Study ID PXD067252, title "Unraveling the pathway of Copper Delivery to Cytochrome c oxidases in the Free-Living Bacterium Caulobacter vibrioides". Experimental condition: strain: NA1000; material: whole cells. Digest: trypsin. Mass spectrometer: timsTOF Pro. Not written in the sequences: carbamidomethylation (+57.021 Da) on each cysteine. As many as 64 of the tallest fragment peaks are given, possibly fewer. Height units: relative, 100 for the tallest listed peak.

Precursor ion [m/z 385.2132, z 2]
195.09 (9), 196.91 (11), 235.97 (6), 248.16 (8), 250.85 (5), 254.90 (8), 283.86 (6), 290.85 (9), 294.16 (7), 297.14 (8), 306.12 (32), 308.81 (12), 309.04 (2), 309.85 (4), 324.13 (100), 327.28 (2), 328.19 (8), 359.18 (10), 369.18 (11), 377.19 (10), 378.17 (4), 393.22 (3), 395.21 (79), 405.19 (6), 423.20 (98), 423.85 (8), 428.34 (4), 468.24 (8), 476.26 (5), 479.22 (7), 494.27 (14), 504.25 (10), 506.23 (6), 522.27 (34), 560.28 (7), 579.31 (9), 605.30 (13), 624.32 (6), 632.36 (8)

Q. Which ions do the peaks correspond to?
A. y2 248.16, y6 632.36, b2 195.09, b3 324.13, b4 423.20, b5 522.27, b3-H2O 306.12, b4-H2O 405.19, b6-H2O 605.30, a4 395.21, a5 494.27, internal-EVV 328.19

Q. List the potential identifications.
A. {"HGEVVTK": "highly likely, 95%"}